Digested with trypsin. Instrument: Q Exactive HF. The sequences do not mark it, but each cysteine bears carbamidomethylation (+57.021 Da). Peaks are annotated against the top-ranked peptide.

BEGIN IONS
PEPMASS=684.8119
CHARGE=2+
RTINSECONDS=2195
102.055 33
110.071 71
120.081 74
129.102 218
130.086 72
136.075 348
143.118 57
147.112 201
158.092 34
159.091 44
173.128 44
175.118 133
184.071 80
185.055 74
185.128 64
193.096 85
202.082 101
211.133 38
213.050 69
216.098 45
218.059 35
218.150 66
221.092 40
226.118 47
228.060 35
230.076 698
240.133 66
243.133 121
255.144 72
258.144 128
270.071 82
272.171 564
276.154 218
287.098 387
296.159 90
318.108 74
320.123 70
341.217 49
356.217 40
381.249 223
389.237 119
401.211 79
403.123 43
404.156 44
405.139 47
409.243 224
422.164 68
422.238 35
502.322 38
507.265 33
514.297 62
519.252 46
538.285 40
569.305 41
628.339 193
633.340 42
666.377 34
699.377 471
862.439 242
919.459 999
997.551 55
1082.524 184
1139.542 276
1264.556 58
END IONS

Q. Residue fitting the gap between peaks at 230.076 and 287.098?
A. That is a gap of 57.022, so it matches glycine (G) (residue mass 57.021).

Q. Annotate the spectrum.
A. y1 (175.118) | y2 (272.171) | y3 (401.211) | y4 (514.297) | y5 (628.339) | y6 (699.377) | y7 (862.439) | y8 (919.459) | y9 (1082.524) | y10 (1139.542) | b2 (230.076) | b3 (287.098) | y1-NH3 (158.092) | y2-NH3 (255.144) | b2-NH3 (213.050) | b3-NH3 (270.071) | a2 (202.082) | internal-GY-CO (193.096) | internal-GY (221.092) | internal-IE (243.133) | immonium E (102.055) | immonium Y (136.075)

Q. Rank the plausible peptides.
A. NDGYGYANIEPR (near certain, 99%)